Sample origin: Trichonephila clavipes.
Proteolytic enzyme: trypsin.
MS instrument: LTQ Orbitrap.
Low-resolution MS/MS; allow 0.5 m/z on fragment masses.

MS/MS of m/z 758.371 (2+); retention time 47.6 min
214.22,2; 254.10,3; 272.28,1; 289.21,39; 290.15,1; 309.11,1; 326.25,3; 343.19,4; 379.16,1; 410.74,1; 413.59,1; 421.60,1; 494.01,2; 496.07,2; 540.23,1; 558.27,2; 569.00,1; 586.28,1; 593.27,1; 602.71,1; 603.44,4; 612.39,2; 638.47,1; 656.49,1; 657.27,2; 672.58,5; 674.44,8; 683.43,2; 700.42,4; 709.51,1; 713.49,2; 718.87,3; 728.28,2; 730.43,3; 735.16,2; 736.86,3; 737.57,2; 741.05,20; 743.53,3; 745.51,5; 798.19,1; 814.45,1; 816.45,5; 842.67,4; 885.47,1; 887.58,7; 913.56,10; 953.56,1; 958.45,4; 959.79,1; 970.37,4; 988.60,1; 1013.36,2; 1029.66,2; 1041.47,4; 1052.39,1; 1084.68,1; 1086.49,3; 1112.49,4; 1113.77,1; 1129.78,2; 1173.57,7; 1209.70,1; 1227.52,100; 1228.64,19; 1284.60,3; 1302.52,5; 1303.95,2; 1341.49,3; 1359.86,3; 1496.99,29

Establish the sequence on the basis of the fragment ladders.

The precursor ion (m/z 758.371, charge 2+) has a neutral mass of 1514.727 Da.

y ladder (C-terminus first), start = water + proton (19.018):
y ion 289.21: +270.19 = a gap that may be N + R (this step gives no order)
y ion 603.44: +314.23 = a gap that may be K/Q + W (this step gives no order)
y ion 674.44: +71.00 = A
y ion 745.51: +71.07 = A
y ion 816.45: +70.94 = A
y ion 887.58: +71.13 = A
y ion 958.45: +70.87 = A
y ion 1086.49: +128.04 = a gap that may be K/Q, or A + G (this step gives no order)
y ion 1173.57: +87.08 = S
y ion 1302.52: +128.95 = E
The gap from the last y ion to the whole peptide (MH+) is 213.21, which corresponds to a gap that may be G + R, or N + V (this step gives no order)

Reading from the N-terminal end, the b series starts at a proton (1.007):
b ion 343.19: +342.18 = a gap that may be R + W (this step gives no order)
b ion 700.42: +357.23 = a stretch of undetermined residues
b ion 842.67: +142.25 = possibly A + A
b ion 913.56: +70.89 = A
b ion 970.37: +56.81 = G
b ion 1041.47: +71.10 = A
b ion 1112.49: +71.02 = A
b ion 1227.52: +115.03 = D
b ion 1341.49: +113.97 = possibly N, or G + G
End of the b ladder to MH+ - H2O: 156.23 = R

These steps get as far as <gap 213.21>ES<gap 128.04>AAAAAGAAD<gap 113.97>R, leaving the gaps open.

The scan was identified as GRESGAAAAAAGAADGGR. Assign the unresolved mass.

213.21: GR, 213.123 by calculation
128.04: GA, 128.059 by calculation
113.97: GG, 114.043 by calculation
Its calculated mass is 1514.719 Da, and the precursor gives 1514.727.

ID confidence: 0.99
Assigned peaks:
289.21 → y3
326.25 → b3-NH3
343.19 → b3
603.44 → y7
612.39 → b7-NH3
674.44 → y8
700.42 → b8
743.53 → a9
745.51 → y9
816.45 → y10
842.67 → b10
887.58 → y11
913.56 → b11
958.45 → y12
970.37 → b12
1041.47 → b13
1086.49 → y14
1112.49 → b14
1173.57 → y15
1227.52 → b15
1228.64 → b15 isotope
1302.52 → y16
1341.49 → b17